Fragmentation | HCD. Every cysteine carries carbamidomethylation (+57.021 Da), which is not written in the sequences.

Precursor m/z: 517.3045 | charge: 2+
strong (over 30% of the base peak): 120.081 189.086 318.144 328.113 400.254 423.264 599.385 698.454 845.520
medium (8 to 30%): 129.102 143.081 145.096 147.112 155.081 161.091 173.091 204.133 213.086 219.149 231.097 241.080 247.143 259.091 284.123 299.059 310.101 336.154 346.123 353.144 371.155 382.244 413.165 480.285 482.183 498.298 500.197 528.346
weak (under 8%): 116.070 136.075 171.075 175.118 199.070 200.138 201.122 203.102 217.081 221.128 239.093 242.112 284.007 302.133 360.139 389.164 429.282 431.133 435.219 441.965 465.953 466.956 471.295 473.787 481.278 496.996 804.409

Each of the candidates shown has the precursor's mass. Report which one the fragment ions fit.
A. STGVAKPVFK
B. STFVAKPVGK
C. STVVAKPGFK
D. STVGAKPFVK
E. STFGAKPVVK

B fits best. Count the b and y ions that match: 5 for A, 12 for B, 5 for C, 5 for D and 7 for E.

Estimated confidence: very strong
Fragment annotation:
* 120.081 = Imm-F
* 129.102 = y1-H2O
* 147.112 = y1
* 161.091 = a2
* 171.075 = b2-H2O
* 189.086 = b2
* 200.138 = int(AK)
* 204.133 = y2
* 219.149 = int(FV-CO)
* 247.143 = int(FV)
* 318.144 = b3-H2O
* 336.154 = b3
* 382.244 = y4-H2O
* 400.254 = y4
* 423.264 = y8^2+
* 435.219 = b4
* 473.787 = y9^2+
* 528.346 = y5
* 599.385 = y6
* 698.454 = y7
* 845.520 = y8